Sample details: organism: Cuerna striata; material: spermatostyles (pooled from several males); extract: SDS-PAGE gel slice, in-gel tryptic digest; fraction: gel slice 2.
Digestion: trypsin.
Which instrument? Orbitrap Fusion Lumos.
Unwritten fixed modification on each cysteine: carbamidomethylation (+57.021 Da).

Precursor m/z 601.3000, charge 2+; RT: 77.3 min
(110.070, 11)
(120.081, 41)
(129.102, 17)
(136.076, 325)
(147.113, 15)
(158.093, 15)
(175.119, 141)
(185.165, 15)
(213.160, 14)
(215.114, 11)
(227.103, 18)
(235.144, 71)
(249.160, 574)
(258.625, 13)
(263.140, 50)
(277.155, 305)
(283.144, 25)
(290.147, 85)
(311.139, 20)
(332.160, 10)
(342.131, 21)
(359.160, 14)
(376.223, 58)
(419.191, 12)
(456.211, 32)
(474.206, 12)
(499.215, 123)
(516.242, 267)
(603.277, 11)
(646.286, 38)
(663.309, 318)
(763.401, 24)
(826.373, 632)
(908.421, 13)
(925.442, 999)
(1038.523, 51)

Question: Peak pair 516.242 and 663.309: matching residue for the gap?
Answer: That is a gap of 147.067, so it matches phenylalanine (F) (residue mass 147.068).

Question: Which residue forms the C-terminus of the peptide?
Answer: Arginine (R)

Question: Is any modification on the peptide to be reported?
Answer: None.

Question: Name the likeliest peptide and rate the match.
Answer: YIVYFPEDR
Match confidence: very high, 99%

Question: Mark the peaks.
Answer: 120.081 [imm. F], 136.076 [imm. Y], 158.093 [y1-NH3], 175.119 [y1], 185.165 [int. IV-CO], 213.160 [int. IV], 227.103 [int. PE], 235.144 [int. VY-CO], 249.160 [a2], 258.625 [y4²⁺], 263.140 [int. VY], 277.155 [b2], 283.144 [int. YF-CO], 290.147 [y2], 311.139 [int. YF], 332.160 [y5²⁺], 342.131 [int. PED], 376.223 [b3], 419.191 [y3], 499.215 [y4-NH3], 516.242 [y4], 646.286 [y5-NH3], 663.309 [y5], 826.373 [y6], 908.421 [y7-NH3], 925.442 [y7], 1038.523 [y8]

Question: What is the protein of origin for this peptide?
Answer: Uncharacterized protein (g.16211, A0A1B6GUT6, Cuerna arida), residues 154 to 162.

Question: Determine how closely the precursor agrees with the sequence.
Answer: Calculation gives m/z 601.2980, hence an error of +3.3 ppm.